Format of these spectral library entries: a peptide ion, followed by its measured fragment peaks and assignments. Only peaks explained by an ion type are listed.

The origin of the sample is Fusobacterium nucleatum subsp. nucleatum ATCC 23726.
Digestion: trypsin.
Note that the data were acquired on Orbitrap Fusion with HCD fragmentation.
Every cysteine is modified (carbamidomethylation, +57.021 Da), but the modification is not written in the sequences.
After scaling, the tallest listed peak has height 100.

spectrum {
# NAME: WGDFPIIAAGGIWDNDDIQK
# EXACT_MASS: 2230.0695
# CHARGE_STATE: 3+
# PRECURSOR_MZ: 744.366
mass & I(rel) & Annotation \\
157.134 & 15 & internal IA-28 \\
159.092 & 100 & immonium W \\
183.150 & 26 & internal PI-28 \\
185.129 & 22 & internal IA \\
201.124 & 27 & internal DI-28 \\
211.145 & 36 & internal PI \\
217.135 & 23 & internal FP-28 \\
229.119 & 20 & internal DI \\
230.078 & 13 & internal DN \\
245.129 & 22 & internal FP \\
257.125 & 12 & internal AAGG \\
257.162 & 22 & y2-18 \\
258.145 & 35 & y2-17 \\
275.172 & 30 & y2 \\
324.229 & 18 & internal PII \\
345.105 & 18 & internal DND \\
359.136 & 25 & b3 \\
388.257 & 19 & y3 \\
395.267 & 14 & internal PIIA \\
460.132 & 26 & internal DNDD \\
478.209 & 13 & a4 \\
503.284 & 22 & y4 \\
506.205 & 18 & b4 \\
603.258 & 17 & b5 \\
618.311 & 14 & y5 \\
688.347 & 12 & a6 \\
716.342 & 62 & b6 \\
732.355 & 39 & y6 \\
829.426 & 25 & b7 \\
847.381 & 68 & y7 \\
900.463 & 11 & b8 \\
1033.461 & 81 & y8 \\
1260.588 & 15 & y11 \\
}
Match probability: 99%

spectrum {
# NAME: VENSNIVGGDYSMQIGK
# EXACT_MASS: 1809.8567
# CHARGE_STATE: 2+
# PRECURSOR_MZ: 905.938
mass & I(rel) & Annotation \\
147.113 & 37 & y1 \\
186.124 & 32 & y2-18 \\
200.140 & 19 & internal NI-28 \\
201.123 & 41 & a2 \\
202.082 & 63 & internal NS \\
204.134 & 49 & y2 \\
228.134 & 24 & internal NI \\
229.118 & 58 & b2 \\
260.106 & 16 & internal MQ \\
315.167 & 20 & a3 \\
316.125 & 30 & internal NSN \\
317.219 & 74 & y3 \\
343.162 & 40 & b3 \\
412.183 & 22 & b4-18 \\
427.266 & 16 & y4-18 \\
428.251 & 30 & y4-17 \\
429.210 & 22 & internal NSNI \\
430.194 & 14 & b4 \\
445.278 & 36 & y4 \\
526.226 & 15 & b5-18 \\
527.211 & 24 & b5-17 \\
544.237 & 19 & b5 \\
576.317 & 31 & y5 \\
640.296 & 20 & b6-17 \\
657.322 & 33 & b6 \\
663.351 & 27 & y6 \\
826.414 & 31 & y7 \\
998.462 & 22 & y9 \\
1055.485 & 100 & y10 \\
1154.553 & 90 & y11 \\
1267.639 & 23 & y12 \\
}
Match probability: 99%

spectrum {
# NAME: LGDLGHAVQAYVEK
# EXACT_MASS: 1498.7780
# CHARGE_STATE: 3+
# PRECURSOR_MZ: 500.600
mass & I(rel) & Annotation \\
129.102 & 45 & y1-18 \\
130.086 & 31 & y1-17 \\
136.076 & 100 & immonium Y \\
143.118 & 21 & a2 \\
147.113 & 56 & y1 \\
171.113 & 26 & b2 \\
258.145 & 44 & a3 \\
266.125 & 10 & internal GHA \\
276.156 & 27 & y2 \\
286.140 & 14 & b3 \\
299.172 & 12 & internal AVQ \\
308.172 & 10 & internal LGH \\
375.225 & 20 & y3 \\
522.779 & 15 & y9^2 \\
538.289 & 14 & y4 \\
609.326 & 13 & y5 \\
737.385 & 12 & y6 \\
836.454 & 18 & y7 \\
907.490 & 32 & y8 \\
}
Match probability: 99%

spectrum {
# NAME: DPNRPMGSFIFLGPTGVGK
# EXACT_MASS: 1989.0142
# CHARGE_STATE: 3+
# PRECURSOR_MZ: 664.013
mass & I(rel) & Annotation \\
204.134 & 17 & y2 \\
238.119 & 16 & internal GPT-18 \\
256.129 & 23 & internal GPT \\
303.203 & 7 & y3 \\
360.225 & 19 & y4 \\
368.204 & 11 & internal PNR \\
412.219 & 20 & internal PTGVG \\
501.727 & 14 & b9^2 \\
558.326 & 41 & y6 \\
597.336 & 11 & y7-18 \\
615.347 & 100 & y7 \\
728.431 & 37 & y8 \\
837.369 & 12 & b8-18 \\
855.378 & 17 & b8 \\
875.499 & 34 & y9 \\
974.452 & 26 & a9 \\
1002.447 & 57 & b9 \\
1087.536 & 19 & a10 \\
1115.530 & 25 & b10 \\
1234.601 & 9 & a11 \\
1262.599 & 12 & b11 \\
}
Match probability: 99%

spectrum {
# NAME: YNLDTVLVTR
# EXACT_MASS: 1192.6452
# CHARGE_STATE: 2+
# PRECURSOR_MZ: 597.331
mass & I(rel) & Annotation \\
136.076 & 100 & immonium Y \\
158.093 & 3 & y1-17 \\
173.129 & 3 & internal TV-28 \\
175.119 & 16 & y1 \\
183.113 & 4 & internal TV-18 \\
200.140 & 6 & internal NL-28 \\
201.124 & 7 & internal TV \\
228.135 & 3 & internal NL \\
229.119 & 3 & internal LD \\
250.119 & 7 & a2 \\
259.141 & 7 & y2-17 \\
261.088 & 16 & b2-17 \\
276.167 & 7 & y2 \\
278.114 & 36 & b2 \\
298.140 & 4 & internal DTV-18 \\
314.208 & 3 & internal TVL \\
316.151 & 4 & internal DTV \\
358.210 & 3 & y3-17 \\
374.171 & 3 & b3-17 \\
375.236 & 9 & y3 \\
429.235 & 6 & internal LDTV \\
488.320 & 23 & y4 \\
587.389 & 14 & y5 \\
688.437 & 42 & y6 \\
785.453 & 5 & y7-18 \\
803.464 & 44 & y7 \\
916.548 & 42 & y8 \\
1013.566 & 4 & y9-17 \\
1030.590 & 12 & y9 \\
}
Match probability: 99%